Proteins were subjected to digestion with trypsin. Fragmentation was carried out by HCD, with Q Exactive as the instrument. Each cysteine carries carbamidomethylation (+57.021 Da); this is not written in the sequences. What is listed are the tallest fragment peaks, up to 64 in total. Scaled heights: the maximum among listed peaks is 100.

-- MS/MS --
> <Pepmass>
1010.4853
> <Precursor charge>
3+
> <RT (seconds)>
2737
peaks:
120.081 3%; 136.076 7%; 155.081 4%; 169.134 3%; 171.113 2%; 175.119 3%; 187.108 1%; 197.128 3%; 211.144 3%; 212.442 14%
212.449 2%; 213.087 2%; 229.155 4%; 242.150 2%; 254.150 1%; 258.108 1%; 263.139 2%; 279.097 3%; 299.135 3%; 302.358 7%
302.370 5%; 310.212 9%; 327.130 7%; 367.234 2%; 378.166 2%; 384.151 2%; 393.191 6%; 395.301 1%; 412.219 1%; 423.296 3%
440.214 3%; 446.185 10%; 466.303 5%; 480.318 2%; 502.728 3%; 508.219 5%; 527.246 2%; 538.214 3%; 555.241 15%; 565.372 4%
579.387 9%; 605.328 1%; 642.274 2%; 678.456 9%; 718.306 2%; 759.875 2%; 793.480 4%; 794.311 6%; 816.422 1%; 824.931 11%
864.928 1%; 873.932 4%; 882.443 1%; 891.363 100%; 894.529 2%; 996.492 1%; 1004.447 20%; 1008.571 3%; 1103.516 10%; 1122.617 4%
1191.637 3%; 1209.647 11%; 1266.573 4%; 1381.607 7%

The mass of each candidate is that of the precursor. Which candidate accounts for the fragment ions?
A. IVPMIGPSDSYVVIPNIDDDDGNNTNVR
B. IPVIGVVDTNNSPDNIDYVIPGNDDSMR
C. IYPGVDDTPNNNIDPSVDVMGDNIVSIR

The answer is B.

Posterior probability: 90%
Matched peaks:
891.363	y8
1004.447	y9
555.241	internal PDNID
1209.647	b12
446.185	y8++
1103.516	y10
579.387	b6
678.456	b7
310.212	b3
136.076	imm Y
327.130	internal PDN
1381.607	y12
794.311	y7
393.191	y3
466.303	internal PVIGV
508.219	y4
793.480	b8
565.372	internal PVIGVV
155.081	internal PG
1122.617	b11
1266.573	y11
279.097	internal DY
211.144	b2
423.296	b4
197.128	internal PV
502.728	y9++
1191.637	b12-H2O
1008.571	b10
440.214	internal PDNI
169.134	internal PV-CO
175.119	y1
299.135	internal NSP
367.234	internal PVIG
378.166	internal DYV
263.139	internal YV
894.529	b9
718.306	internal PDNIDY
213.087	internal PD
171.113	internal IG
480.318	b5
384.151	internal PGND
395.301	a4